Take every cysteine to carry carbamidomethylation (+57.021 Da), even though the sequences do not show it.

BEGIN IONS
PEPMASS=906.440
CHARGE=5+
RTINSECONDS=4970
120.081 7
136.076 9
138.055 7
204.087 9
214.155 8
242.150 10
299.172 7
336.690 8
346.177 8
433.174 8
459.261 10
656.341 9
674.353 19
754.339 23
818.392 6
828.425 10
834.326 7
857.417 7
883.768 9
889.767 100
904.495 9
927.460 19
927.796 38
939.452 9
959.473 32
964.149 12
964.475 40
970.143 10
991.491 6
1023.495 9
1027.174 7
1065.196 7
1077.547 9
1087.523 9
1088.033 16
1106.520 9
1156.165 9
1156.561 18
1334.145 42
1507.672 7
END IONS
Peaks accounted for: {"y23+++": 889.767, "y23++": 1334.145, "y24+++ isotope": 927.796, "y16++": 959.473, "y24+++": 927.460, "b6": 674.353, "y18++ isotope": 1088.033, "b8": 828.425, "b4": 459.261, "y25+++": 970.143, "internal IQ": 242.150, "y17++": 1023.495, "b10": 1106.520, "imm(Y)": 136.076, "y18++": 1087.523, "b6-H2O": 656.341, "internal IQ-CO": 214.155, "b3": 346.177, "y5++": 336.690, "internal PGYD": 433.174, "internal GIQ": 299.172, "imm(F)": 120.081, "b14": 1507.672, "y22+++": 857.417, "b9": 991.491}
Match: TPFITNPGYDTENGIQLPGTTHQQPSVGQQMIFEEHGFRR
Confidence: 0.90
Modifications: none | Molecular formula: C199H299N57O63S | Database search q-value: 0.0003 | Source protein: Fibronectin (Fn1, P11276) | Taxon: Mus musculus | Observed mass: 4527.164 Da | Residues whose order the peaks leave open: T1-F3, T5-N6, P7-G8, T11-G14, G19-H22, P25-E35, H36-R40

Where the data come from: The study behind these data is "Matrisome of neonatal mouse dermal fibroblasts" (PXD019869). Organism of origin: Mus musculus. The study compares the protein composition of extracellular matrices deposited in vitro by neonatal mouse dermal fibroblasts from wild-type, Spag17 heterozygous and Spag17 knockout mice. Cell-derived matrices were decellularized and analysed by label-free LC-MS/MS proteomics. Fibroblast-derived ECM decellularized (Triton X-100, ammonium hydroxide), solubilized in 8 M urea/DTT, deglycosylated, Lys-C/trypsin digested; nanoLC C18 120-min gradient, Orbitrap Velos Pro, data-dependent top-10 HCD. Conditions of this sample: material: extracellular matrix deposited by neonatal dermal fibroblasts; genotype: wild type; extract: decellularized matrix, urea solubilized, deglycosylated, Lys-C/trypsin digest. The sample was digested using trypsin. Recorded on LTQ Orbitrap Velos.